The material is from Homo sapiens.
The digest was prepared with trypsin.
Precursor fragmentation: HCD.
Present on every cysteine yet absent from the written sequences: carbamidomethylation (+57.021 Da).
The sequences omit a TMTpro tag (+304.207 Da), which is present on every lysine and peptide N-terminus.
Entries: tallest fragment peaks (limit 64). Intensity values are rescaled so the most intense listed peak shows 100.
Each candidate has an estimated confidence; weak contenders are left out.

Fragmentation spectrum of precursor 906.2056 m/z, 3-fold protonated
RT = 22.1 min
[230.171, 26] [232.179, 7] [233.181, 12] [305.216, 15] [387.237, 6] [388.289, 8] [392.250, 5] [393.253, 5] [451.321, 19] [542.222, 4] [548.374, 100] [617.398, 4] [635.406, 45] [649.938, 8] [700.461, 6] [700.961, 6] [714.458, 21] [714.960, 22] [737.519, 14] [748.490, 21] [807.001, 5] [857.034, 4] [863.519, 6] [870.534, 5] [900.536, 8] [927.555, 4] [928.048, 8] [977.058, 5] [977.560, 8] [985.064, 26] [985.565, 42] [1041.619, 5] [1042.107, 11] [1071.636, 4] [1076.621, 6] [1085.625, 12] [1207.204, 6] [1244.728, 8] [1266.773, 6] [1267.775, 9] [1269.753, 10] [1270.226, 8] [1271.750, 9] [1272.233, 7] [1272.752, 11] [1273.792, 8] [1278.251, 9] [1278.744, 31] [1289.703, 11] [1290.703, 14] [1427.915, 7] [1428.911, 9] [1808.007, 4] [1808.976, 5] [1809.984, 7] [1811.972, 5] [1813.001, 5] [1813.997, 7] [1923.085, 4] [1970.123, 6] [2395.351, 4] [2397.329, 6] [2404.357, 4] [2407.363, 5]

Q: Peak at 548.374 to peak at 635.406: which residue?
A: Gap: 87.032 | Match: serine (S) | Residue mass: 87.032

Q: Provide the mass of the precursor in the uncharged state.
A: Computed: 2715.595 Da. Method: (m/z − 1.00728) × 3.

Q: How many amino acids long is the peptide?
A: The peptide has 13 residues.

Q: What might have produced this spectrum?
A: KKEEPSQNDISPK (very strong, 99%)

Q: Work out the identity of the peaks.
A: 451.32 [y1 +K] | 548.37 [y2 +P] | 635.41 [y3 +S] | 748.49 [y4 +I] | 863.52 [y5 +D] | 977.56 [y6 +N] | 1289.70 [y9 +PSQ] | 737.52 [b1 +K] | 649.94 [b3^2 +KE] | 1427.92 [b4 +E] | 714.46 [b4^2] | 870.53 [b7^2 +PSQ] | 927.56 [b8^2 +N] | 985.06 [b9^2 +D] | 1041.62 [b10^2 +I] | 617.40 [y3-H2O] | 1076.62 [b11-NH3^2] | 900.54 [prec-NH3^3] | 542.22 [PSQND internal] | 305.22 [whole tag] | 714.96 [b4^2 isotope] | 928.05 [b8^2 isotope] | 985.57 [b9^2 isotope] | 1290.70 [y9 isotope] | 1428.91 [b4 isotope]

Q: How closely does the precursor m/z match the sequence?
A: Expected m/z 906.2044; deviation +1.3 ppm.